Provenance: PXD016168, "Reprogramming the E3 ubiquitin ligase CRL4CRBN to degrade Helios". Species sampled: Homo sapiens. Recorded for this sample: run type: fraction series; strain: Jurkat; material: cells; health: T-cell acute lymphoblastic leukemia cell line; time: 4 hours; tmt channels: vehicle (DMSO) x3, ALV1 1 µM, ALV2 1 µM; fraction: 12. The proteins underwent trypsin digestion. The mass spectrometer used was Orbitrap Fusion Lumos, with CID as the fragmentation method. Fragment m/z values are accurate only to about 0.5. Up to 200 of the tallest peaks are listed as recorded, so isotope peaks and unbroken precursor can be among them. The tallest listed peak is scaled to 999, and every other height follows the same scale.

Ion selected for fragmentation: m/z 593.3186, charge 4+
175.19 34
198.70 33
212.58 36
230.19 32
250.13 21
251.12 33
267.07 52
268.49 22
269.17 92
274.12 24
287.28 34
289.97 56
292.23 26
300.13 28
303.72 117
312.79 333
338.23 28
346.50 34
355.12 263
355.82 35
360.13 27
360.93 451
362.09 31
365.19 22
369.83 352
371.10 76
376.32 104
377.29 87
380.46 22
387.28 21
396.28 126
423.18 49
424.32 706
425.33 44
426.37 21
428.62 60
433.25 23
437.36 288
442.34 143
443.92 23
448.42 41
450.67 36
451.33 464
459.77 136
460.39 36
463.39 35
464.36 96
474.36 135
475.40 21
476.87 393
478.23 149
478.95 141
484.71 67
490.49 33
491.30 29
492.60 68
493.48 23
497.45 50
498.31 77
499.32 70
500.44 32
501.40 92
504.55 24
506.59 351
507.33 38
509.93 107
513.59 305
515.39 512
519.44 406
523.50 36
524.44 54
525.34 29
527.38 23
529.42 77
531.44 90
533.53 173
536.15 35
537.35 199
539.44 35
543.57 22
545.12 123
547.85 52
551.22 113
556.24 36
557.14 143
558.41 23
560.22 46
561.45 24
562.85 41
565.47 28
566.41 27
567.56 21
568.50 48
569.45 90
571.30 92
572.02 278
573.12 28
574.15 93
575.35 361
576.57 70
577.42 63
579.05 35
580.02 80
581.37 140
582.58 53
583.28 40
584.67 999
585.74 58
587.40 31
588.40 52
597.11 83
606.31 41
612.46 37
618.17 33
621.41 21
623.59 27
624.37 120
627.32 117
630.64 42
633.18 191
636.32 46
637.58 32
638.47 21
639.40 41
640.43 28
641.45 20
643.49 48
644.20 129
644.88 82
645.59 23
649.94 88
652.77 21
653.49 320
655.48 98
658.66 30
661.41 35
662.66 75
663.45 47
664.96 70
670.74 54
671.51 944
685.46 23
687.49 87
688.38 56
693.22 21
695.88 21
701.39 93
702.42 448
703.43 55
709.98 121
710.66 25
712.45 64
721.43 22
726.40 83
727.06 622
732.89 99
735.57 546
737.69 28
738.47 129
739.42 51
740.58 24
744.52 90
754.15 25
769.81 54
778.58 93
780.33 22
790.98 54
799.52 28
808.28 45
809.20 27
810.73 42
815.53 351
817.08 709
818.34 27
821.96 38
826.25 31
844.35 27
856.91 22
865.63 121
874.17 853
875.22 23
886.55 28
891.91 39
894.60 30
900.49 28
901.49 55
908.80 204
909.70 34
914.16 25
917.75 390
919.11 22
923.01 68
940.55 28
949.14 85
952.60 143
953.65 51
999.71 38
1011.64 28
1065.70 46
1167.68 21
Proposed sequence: (+229.16)-GHLSNYQYLLHLNNLADR
Posterior probability: 0.99
Not ruled out: nothing close
PTMs: a TMT 6/10/11-plex tag on the N-terminus; Molecular formula: C103[13C]4H165N30[15N]O30; Monoisotopic mass: 2369.2443 Da; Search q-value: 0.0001; Source protein: Protein FAN (NSMAF, Q92636); Precursor neutral mass: 2369.245 Da; Residues whose order the peaks leave open: L15-D17
Explained peaks: y1 +R at 175.19, y4 +LAD at 474.36, y5 +N at 588.40, y6 +N at 702.42, y7 +L at 815.53, y8 +H at 952.60, y8++ at 476.87, y9 +L at 1065.70, y9++ at 533.53, y11++ +YL at 671.51, y12++ +Q at 735.57, y13++ +Y at 817.08, y13+++ at 545.12, y14++ +N at 874.17, y15++ +S at 917.75, y16+++ +L at 649.94, b1 +(+229.16)-G at 287.28, b2 +H at 424.32, b3 +L at 537.35, b3++ at 269.17, b4 +S at 624.37, b4++ at 312.79, b5 +N at 738.47, b5++ at 369.83, b6 +Y at 901.49, b6++ at 451.33, b7++ +Q at 515.39, b8++ +Y at 597.11, b9++ +L at 653.49, b10++ +L at 709.98, b11++ +H at 778.58, b14++ +LNN at 949.14, y5-NH3 at 571.30, a2 at 396.28, b11+++ or b3-H2O at 519.44, b2 isotope at 425.33, y4 isotope at 475.40, y6 isotope at 703.43, b5 isotope at 739.42, y8 isotope at 953.65